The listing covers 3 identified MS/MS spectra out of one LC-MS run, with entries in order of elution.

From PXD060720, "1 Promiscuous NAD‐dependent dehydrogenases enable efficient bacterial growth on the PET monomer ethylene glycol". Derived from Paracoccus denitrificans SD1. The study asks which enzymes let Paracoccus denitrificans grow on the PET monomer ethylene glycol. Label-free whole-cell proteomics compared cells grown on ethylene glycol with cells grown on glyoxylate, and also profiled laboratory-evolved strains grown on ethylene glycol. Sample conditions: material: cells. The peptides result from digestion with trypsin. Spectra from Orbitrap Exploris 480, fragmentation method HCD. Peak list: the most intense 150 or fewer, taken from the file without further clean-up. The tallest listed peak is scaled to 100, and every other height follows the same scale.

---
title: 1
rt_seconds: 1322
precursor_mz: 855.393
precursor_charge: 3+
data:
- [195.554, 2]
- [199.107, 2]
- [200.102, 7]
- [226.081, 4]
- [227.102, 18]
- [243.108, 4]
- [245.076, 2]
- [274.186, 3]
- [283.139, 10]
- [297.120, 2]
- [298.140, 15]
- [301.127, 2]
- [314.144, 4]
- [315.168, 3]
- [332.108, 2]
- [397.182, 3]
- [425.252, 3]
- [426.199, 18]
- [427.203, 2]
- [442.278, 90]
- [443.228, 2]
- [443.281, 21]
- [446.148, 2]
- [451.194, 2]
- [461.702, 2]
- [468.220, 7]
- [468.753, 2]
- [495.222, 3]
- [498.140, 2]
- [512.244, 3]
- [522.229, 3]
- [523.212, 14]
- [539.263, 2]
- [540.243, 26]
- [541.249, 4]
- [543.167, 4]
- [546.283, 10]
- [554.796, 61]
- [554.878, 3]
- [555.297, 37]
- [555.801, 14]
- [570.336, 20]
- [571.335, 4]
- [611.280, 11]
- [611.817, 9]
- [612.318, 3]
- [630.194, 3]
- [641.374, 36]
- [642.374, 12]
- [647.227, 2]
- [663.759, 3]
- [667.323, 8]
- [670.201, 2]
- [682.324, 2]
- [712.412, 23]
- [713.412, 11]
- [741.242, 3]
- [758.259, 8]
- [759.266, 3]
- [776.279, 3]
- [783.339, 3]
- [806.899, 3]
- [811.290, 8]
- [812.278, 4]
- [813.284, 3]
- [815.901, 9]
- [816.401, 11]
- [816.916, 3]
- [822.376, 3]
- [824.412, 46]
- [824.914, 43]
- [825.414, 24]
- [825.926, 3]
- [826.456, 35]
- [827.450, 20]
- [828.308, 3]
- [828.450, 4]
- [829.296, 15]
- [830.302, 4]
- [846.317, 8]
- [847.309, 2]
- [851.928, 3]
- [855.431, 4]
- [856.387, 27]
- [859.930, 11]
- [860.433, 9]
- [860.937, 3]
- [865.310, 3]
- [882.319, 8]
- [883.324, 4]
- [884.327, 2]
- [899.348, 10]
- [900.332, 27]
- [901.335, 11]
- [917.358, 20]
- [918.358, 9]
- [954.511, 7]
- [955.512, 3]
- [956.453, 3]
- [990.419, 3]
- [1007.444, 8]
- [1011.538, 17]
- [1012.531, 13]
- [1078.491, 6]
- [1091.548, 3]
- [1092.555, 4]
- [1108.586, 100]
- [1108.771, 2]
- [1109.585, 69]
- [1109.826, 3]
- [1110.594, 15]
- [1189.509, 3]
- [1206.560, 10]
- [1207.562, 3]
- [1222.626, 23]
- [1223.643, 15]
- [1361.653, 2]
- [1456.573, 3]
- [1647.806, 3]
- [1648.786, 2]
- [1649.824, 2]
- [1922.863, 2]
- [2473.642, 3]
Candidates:
1. SDENNSGAAAPEAQNPGQNAAQPAVR, probability 99%
Modifications: none
Intensity explained: 80%
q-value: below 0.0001
Protein's organism: Paracoccus denitrificans
Peak annotations: y2 at 274.186; y4 at 442.278; y5 at 570.336; y6 at 641.374; y7 at 712.412; y8 at 826.456; y9 at 954.511; y10 at 1011.538; y11 at 1108.586; y11^2+ at 554.796; y12 at 1222.626; y12^2+ at 611.817; y16 at 1647.806; y16^2+ at 824.412; y17^2+ at 859.930; b3 at 332.108; b4 at 446.148; b6 at 647.227; b9 at 846.317; b10 at 917.358; b15 at 1456.573; y4-NH3 at 425.252; y11-NH3 at 1091.548; y11-NH3^2+ at 546.283; y13-NH3^2+ at 667.323; y16-NH3^2+ at 815.901; b5-NH3 at 543.167; b6-NH3 at 630.194; b8-NH3 at 758.259; b9-H2O at 828.308; b9-NH3 at 829.296; b10-H2O at 899.348; b10-NH3 at 900.332; internal-PE-CO at 199.107; internal-AQ at 200.102; internal-PE at 227.102; internal-QN at 243.108; internal-DE at 245.076; internal-PGQ at 283.139; internal-APE at 298.140; internal-AQN at 314.144; internal-QNPG at 397.182; internal-PEAQ at 426.199; internal-PGQNA at 468.220; internal-PEAQN at 540.243; internal-PEAQ M+1 at 427.203; y4 M+1 at 443.281; internal-PEAQN M+1 at 541.249; y11^2+ M+1 at 555.297; y11^2+ M+2 at 555.801; y5 M+1 at 571.335; y12^2+ M+1 at 612.318; y6 M+1 at 642.374; y7 M+1 at 713.412; b8-NH3 M+1 at 759.266; y16-NH3^2+ M+1 at 816.401; y16^2+ M+1 at 824.914; y16^2+ M+2 at 825.414; b9-NH3 M+1 at 830.302; y17^2+ M+1 at 860.433; y17^2+ M+2 at 860.937; b10-NH3 M+1 at 901.335; b10 M+1 at 918.358; y9 M+1 at 955.512; y11-NH3 M+1 at 1092.555; y11 M+1 at 1109.585; y11 M+2 at 1110.594

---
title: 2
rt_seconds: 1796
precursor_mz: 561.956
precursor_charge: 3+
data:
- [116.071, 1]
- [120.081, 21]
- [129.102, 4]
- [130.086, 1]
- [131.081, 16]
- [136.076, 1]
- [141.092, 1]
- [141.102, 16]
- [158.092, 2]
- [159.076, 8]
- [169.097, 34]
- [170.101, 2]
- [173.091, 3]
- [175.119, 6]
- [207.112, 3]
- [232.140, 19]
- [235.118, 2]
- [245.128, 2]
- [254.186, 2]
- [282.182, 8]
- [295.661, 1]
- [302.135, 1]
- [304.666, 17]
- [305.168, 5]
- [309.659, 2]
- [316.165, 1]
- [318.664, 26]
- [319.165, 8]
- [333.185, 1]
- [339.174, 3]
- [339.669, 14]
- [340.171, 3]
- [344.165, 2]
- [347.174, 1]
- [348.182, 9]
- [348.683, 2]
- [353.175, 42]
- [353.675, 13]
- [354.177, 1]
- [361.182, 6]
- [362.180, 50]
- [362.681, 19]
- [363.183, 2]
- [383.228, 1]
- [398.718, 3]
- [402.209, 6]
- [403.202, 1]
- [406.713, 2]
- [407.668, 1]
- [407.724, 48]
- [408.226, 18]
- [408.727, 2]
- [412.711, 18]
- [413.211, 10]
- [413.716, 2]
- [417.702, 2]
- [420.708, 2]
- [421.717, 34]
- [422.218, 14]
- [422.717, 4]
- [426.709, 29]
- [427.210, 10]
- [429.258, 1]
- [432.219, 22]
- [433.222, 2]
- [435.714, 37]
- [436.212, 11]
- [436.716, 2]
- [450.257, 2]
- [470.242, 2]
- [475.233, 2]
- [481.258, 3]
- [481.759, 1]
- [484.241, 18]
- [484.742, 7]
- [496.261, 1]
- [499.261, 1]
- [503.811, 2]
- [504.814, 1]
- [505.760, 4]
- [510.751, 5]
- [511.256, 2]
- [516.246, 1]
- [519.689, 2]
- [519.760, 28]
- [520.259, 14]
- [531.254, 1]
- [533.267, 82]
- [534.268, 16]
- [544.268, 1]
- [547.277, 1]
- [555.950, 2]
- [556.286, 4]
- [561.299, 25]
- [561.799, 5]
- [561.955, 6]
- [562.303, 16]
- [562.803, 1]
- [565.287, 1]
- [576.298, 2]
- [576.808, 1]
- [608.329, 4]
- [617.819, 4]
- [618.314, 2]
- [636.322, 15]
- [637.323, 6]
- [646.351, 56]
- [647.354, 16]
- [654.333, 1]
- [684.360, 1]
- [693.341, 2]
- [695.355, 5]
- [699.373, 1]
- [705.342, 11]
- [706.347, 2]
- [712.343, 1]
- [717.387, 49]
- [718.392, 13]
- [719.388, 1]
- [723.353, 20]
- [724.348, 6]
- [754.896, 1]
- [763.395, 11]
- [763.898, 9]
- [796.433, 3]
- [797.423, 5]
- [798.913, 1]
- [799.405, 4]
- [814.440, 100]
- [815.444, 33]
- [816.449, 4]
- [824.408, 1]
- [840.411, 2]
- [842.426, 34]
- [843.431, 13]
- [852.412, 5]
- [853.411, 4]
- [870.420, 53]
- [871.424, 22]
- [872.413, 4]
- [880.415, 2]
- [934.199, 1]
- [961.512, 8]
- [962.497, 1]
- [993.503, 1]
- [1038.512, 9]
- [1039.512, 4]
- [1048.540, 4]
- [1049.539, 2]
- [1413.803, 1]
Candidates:
1. SASRPHSFPAITAEGR, probability 99%
Modifications: none
Intensity explained: 81%
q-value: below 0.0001
Protein's organism: Paracoccus denitrificans
Peak annotations: y1 at 175.119; y2 at 232.140; y3 at 361.182; y4 at 432.219; y5 at 533.267; y6 at 646.351; y7 at 717.387; y8 at 814.440; y8^2+ at 407.724; y9 at 961.512; y9^2+ at 481.258; y10 at 1048.540; y14^2+ at 763.395; y15^2+ at 798.913; b2 at 159.076; b4 at 402.209; b5 at 499.261; b6 at 636.322; b6^2+ at 318.664; b7 at 723.353; b7^2+ at 362.180; b8 at 870.420; b8^2+ at 435.714; b9^2+ at 484.241; b10 at 1038.512; b10^2+ at 519.760; b11^2+ at 576.298; y1-NH3 at 158.092; y7-H2O at 699.373; y8-H2O at 796.433; y8-H2O^2+ at 398.718; b6-H2O^2+ at 309.659; b7-H2O at 705.342; b7-H2O^2+ at 353.175; b8-H2O at 852.412; b8-H2O^2+ at 426.709; b9-H2O^2+ at 475.233; b10-H2O^2+ at 510.751; b12-H2O^2+ at 617.819; a2 at 131.081; a6 at 608.329; a7 at 695.355; prec-H2O^3+ at 555.950; prec-NH3^3+ at 556.286; prec^3+ at 561.955; prec^2+ at 842.426; internal-PA-CO at 141.102; internal-PA at 169.097; internal-TA at 173.091; internal-PH at 235.118; internal-FP at 245.128; internal-PAI at 282.182; internal-TAE at 302.135; internal-FPA at 316.165; internal-PAIT at 383.228; imm(F) at 120.081; internal-PA M+1 at 170.101; b6^2+ M+1 at 319.165; b7-H2O^2+ M+1 at 353.675; b7-H2O^2+ M+2 at 354.177; b7^2+ M+1 at 362.681; b7^2+ M+2 at 363.183; y8^2+ M+1 at 408.226; y8^2+ M+2 at 408.727; b8-H2O^2+ M+1 at 427.210; y4 M+1 at 433.222; b8^2+ M+1 at 436.212; b8^2+ M+2 at 436.716; y9^2+ M+1 at 481.759; b9^2+ M+1 at 484.742; b10-H2O^2+ M+1 at 511.256; b10^2+ M+1 at 520.259; y5 M+1 at 534.268; b6 M+1 at 637.323; y6 M+1 at 647.354; b7-H2O M+1 at 706.347; y7 M+1 at 718.392; y14^2+ M+1 at 763.898; y8 M+1 at 815.444; y8 M+2 at 816.449; b8-H2O M+1 at 853.411; b8 M+1 at 871.424; b10 M+1 at 1039.512; y10 M+1 at 1049.539

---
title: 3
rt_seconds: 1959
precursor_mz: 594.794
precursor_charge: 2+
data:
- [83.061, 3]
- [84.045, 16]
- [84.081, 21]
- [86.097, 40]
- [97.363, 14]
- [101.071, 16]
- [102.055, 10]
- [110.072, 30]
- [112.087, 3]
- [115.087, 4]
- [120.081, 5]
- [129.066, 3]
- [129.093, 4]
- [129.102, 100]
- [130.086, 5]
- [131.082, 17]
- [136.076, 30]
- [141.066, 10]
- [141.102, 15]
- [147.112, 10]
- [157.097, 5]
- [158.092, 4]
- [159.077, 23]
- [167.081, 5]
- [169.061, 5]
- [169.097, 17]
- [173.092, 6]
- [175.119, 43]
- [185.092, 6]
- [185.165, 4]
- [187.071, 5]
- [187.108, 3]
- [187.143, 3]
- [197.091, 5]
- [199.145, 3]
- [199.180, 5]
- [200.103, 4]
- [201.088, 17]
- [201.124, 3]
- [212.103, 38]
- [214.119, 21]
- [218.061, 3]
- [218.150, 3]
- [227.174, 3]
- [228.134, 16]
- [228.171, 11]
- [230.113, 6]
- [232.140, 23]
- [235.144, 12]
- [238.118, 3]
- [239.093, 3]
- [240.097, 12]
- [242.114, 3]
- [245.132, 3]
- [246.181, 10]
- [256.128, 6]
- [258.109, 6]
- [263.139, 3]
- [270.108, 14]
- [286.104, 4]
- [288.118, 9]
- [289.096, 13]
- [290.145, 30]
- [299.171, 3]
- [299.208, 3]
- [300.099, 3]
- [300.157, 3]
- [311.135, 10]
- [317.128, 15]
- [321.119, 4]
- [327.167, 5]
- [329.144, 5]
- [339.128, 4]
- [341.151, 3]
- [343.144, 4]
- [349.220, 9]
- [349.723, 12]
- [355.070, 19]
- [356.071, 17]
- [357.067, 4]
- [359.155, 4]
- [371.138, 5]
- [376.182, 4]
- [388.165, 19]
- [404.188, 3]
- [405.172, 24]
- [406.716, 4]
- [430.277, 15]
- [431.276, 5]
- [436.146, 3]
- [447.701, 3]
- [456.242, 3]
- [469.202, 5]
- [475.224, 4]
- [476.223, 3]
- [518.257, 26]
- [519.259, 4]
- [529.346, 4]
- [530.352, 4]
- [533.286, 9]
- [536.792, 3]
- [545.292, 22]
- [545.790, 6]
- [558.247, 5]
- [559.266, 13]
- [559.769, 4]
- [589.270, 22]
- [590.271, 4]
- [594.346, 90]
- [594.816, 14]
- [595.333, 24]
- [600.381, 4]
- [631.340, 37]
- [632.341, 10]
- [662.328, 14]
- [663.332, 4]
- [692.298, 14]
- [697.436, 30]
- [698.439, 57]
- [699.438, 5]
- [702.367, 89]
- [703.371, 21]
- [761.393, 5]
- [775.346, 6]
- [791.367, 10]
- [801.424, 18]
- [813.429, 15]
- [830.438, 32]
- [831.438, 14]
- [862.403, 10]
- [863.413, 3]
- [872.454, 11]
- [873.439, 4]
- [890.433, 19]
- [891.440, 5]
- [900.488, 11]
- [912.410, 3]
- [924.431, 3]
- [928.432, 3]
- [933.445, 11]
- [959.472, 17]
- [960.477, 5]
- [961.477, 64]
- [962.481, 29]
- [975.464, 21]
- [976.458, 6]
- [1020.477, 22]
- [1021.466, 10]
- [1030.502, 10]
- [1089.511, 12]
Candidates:
1. VNCAVLNAGDGR, probability 90%
Protein's organism: Paracoccus denitrificans
Peak annotations: y1 at 175.119; y2 at 232.140; y4 at 404.188; y5 at 475.224; y6 at 589.270; y8 at 801.424; y9 at 872.454; y10 at 975.464; y11 at 1089.511; b2 at 214.119; b3 at 317.128; b4 at 388.165; y1-NH3 at 158.092; b2-NH3 at 197.091; b3-NH3 at 300.099; b4-NH3 at 371.138; internal-NCA at 289.096; internal-LNA at 299.171; imm(L/I) at 86.097; imm(R-NH3) at 112.087; y6 M+1 at 590.271
Probably co-isolated: ASAEQALIDDR, charge 2, m/z 594.80; its peaks: b2 at 159.077; b3 at 230.113; y2 at 290.145; b4 at 359.155; y3 at 405.172; y4 at 518.257; y5 at 631.340; y7 at 830.438